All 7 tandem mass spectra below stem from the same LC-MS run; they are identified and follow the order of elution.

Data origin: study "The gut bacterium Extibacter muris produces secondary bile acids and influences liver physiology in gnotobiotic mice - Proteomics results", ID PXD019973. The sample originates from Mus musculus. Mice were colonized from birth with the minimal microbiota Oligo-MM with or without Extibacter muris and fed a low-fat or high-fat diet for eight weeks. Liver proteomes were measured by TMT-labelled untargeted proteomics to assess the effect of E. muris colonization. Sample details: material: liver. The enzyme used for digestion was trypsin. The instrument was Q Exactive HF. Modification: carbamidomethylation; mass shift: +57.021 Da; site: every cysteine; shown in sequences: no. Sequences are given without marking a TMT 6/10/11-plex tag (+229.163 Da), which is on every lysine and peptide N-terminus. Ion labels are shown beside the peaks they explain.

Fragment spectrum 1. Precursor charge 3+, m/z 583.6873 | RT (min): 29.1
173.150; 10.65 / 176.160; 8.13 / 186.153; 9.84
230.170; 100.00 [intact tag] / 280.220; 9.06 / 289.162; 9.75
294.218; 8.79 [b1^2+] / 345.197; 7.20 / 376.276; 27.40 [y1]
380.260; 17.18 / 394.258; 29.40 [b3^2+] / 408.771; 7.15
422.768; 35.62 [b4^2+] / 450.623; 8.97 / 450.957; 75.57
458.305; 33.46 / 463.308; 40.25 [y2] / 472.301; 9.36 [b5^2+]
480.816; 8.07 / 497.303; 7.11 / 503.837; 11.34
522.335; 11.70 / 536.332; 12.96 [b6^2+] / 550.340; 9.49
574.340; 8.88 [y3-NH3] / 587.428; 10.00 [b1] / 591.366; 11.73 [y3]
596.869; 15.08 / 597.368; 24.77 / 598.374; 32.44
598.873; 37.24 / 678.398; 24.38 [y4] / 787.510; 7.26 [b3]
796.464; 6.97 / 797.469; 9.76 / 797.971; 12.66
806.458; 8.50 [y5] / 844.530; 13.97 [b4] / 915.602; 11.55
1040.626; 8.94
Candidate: KAEGVQSQSK
Confidence: confident
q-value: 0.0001; Protein's organism: Mus musculus; Observed mass: 1748.040 Da; Residues the ladder does not order: A2-E3

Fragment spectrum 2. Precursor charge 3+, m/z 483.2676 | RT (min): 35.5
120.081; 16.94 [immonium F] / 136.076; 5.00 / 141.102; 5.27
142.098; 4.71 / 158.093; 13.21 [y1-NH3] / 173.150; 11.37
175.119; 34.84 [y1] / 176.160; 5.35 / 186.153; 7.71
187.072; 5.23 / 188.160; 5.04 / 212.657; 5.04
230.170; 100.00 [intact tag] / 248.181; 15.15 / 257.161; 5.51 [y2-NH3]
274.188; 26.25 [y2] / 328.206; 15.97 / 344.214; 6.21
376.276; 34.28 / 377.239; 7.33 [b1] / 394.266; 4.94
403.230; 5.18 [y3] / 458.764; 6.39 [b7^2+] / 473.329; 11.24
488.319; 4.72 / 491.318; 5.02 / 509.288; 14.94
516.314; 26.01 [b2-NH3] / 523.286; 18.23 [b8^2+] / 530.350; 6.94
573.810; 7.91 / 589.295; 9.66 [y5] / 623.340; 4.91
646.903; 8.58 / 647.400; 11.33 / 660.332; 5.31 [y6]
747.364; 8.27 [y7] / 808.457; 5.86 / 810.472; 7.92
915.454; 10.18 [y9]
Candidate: FRPASAGEEVR
Confidence: confident
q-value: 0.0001; Protein's organism: Mus musculus; Observed mass: 1446.781 Da; Residues the ladder does not order: P3-A4

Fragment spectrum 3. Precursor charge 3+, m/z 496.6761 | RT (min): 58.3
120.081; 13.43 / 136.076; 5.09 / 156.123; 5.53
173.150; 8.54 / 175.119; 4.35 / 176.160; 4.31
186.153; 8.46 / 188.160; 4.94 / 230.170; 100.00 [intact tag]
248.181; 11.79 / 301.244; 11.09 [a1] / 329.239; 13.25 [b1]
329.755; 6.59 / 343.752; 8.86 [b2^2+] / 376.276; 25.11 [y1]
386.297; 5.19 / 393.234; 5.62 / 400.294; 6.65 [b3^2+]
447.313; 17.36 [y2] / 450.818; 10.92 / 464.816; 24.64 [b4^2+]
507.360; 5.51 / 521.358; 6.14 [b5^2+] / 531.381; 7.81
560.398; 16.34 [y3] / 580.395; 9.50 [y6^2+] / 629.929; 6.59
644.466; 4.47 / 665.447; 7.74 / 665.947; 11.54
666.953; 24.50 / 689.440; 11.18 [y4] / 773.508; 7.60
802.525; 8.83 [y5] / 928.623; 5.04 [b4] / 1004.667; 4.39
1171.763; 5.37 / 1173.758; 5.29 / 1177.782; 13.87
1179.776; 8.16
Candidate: VKLELAK
Confidence: confident
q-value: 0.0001; Protein's organism: Mus musculus; Observed mass: 1487.006 Da; Residues the ladder does not order: none

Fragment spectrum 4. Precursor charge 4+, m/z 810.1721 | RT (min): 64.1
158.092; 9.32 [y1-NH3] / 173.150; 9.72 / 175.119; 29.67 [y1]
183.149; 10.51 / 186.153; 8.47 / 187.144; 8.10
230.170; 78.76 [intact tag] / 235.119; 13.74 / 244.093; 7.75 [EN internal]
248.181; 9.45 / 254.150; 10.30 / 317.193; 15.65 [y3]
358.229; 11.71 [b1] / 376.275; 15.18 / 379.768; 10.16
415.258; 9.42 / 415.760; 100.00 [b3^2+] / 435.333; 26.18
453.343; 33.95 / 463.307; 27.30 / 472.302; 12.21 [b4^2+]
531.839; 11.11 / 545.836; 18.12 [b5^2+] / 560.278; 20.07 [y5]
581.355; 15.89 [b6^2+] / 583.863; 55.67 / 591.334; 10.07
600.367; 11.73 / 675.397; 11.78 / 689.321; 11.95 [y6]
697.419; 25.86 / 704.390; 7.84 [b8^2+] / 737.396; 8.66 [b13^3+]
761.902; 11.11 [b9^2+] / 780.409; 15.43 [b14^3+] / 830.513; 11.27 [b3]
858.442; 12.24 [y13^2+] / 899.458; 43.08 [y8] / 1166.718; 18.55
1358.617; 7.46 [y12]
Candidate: QKDIFAMDDKSENEPIENEAAR
Confidence: confident
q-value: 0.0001; Protein's organism: Mus musculus; Observed mass: 3236.659 Da; Residues the ladder does not order: K2-D3, M7-D8, S11-N13, P15-I16, N18-E19

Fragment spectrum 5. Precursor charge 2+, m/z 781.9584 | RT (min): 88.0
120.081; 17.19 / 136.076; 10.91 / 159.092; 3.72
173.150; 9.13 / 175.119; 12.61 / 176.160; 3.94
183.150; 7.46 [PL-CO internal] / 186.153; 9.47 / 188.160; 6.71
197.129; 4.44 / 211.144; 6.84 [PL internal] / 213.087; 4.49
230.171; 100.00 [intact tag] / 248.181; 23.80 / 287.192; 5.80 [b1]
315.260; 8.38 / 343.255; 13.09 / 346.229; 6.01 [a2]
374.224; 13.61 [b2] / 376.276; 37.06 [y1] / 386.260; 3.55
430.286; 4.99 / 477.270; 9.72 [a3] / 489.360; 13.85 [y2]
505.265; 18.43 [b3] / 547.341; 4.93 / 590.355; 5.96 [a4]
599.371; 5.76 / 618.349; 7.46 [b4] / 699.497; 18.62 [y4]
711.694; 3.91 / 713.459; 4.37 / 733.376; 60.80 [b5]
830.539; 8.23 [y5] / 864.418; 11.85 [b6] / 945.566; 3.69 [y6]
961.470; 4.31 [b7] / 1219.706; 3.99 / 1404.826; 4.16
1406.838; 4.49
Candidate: GSMIDMPLLK
Confidence: confident
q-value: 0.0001; Observed mass: 1561.902 Da; Residues the ladder does not order: none

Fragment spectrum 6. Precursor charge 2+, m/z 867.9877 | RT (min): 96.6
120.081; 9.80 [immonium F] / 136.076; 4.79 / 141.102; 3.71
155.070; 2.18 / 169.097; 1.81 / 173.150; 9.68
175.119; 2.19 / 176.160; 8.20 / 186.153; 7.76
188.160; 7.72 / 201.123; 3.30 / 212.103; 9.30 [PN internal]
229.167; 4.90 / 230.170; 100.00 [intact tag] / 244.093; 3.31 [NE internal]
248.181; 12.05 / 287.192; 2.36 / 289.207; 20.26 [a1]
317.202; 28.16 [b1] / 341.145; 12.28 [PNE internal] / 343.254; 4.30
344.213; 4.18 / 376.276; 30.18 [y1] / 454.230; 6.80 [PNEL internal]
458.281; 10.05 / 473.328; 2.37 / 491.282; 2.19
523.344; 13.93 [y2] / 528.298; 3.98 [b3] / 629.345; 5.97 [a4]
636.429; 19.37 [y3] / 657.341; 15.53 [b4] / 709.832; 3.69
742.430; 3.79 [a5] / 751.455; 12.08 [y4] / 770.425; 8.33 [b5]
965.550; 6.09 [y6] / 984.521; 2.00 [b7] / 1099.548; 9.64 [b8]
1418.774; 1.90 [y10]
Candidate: SPNELVDDLFK
Confidence: confident
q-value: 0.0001; Protein's organism: Mus musculus; Observed mass: 1733.961 Da; Residues the ladder does not order: P2-N3, V6-D7

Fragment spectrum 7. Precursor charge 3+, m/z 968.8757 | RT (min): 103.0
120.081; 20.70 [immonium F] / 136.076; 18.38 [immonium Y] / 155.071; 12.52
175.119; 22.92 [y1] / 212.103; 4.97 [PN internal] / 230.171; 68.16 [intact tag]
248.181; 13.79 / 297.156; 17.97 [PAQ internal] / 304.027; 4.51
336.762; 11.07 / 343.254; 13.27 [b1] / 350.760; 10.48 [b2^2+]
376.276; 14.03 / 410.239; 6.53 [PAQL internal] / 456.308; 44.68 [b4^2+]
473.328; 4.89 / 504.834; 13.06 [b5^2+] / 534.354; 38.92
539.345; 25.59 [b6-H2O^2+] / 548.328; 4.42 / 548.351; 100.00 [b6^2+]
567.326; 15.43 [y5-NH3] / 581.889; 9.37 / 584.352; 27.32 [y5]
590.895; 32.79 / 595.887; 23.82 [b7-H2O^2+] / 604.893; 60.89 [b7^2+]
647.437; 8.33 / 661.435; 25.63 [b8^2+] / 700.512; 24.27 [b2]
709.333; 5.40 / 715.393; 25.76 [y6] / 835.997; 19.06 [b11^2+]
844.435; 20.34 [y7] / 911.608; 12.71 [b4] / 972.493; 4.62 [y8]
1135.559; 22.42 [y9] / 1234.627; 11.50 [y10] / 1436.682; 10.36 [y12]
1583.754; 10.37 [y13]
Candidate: LKPNPSLLFSDVYQEMPAQLR
Confidence: confident
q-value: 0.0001; Protein's organism: Mus musculus; Observed mass: 2903.605 Da; Residues the ladder does not order: P3-N4, S10-D11, P17-L20